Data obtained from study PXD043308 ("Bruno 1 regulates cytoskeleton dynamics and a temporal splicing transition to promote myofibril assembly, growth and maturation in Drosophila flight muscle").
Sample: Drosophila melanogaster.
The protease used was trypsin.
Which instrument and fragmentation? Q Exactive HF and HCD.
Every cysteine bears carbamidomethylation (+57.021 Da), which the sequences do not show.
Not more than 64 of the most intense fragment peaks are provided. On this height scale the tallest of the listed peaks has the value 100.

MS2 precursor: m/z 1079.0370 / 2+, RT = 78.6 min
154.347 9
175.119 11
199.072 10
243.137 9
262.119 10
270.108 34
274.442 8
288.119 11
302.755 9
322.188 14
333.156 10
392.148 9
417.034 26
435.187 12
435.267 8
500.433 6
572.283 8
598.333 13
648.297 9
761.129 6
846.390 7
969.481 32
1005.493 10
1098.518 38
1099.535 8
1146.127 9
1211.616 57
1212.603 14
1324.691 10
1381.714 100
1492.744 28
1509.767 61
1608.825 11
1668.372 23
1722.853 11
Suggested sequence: DTAFNVQGLIENQEYIFR (prob. 0.99)
PTMs: none; Formula: C97H145N25O31; Calculated mass: 2156.0538 Da; Intensity explained: 75%; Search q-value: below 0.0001; Source protein: Bent, isoform F (bt, D1YSG0); Residues: 7500-7517; Species: Drosophila melanogaster
Fragment ions: [(175.119, "y1"), (322.188, "y2"), (435.267, "y3"), (598.333, "y4"), (969.481, "y7"), (1098.518, "y8"), (1211.616, "y9"), (1324.691, "y10"), (1381.714, "y11"), (1509.767, "y12"), (1608.825, "y13"), (1722.853, "y14"), (288.119, "b3"), (435.187, "b4"), (648.297, "b6"), (1492.744, "y12-NH3"), (199.072, "b2-H2O"), (270.108, "b3-H2O"), (262.119, "FN internal"), (333.156, "AFN internal")]